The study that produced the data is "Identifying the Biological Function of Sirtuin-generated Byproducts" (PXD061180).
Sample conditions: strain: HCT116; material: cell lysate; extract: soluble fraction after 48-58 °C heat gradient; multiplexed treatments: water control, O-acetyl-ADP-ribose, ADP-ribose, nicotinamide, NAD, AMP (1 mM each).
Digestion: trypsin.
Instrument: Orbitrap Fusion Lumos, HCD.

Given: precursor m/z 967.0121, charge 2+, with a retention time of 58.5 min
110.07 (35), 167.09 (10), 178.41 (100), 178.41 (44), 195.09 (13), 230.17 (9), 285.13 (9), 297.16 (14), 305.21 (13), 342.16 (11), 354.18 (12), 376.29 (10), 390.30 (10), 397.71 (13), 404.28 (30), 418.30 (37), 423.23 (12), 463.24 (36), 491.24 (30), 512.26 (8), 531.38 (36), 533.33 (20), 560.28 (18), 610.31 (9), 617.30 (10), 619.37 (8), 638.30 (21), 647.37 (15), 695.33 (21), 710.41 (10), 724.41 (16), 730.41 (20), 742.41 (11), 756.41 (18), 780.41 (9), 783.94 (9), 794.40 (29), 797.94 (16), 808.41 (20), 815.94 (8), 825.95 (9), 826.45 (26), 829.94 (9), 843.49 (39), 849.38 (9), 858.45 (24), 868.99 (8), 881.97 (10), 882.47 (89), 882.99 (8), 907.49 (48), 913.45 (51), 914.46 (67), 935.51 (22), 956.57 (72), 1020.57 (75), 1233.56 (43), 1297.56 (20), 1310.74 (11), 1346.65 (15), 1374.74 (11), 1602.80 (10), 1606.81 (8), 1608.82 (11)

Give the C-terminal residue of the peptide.
Serine, symbol S.

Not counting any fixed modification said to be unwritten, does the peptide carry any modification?
Modified: yes (a TMTpro tag on the N-terminus and oxidation on M4).

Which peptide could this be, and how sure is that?
1. (tmtpro)-VENM(ox)IIPAQGHFGIS, 99%

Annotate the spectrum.
110.07 = Imm-H, 297.16 = int. PAQ, 305.21 = cleaved tag, 342.16 = int. GHF, 354.18 = int. PAQG, 376.29 = a1, 404.28 = b1, 491.24 = int. PAQGH, 533.33 = b2, 560.28 = y5, 617.30 = y6, 619.37 = a3, 638.30 = int. PAQGHF, 647.37 = b3, 730.41 = b4-CH4SO, 794.40 = b4, 843.49 = b5-CH4SO, 907.49 = b5, 913.45 = y9, 956.57 = b6-CH4SO, 1020.57 = b6

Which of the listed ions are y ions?
y5, y6 and y9.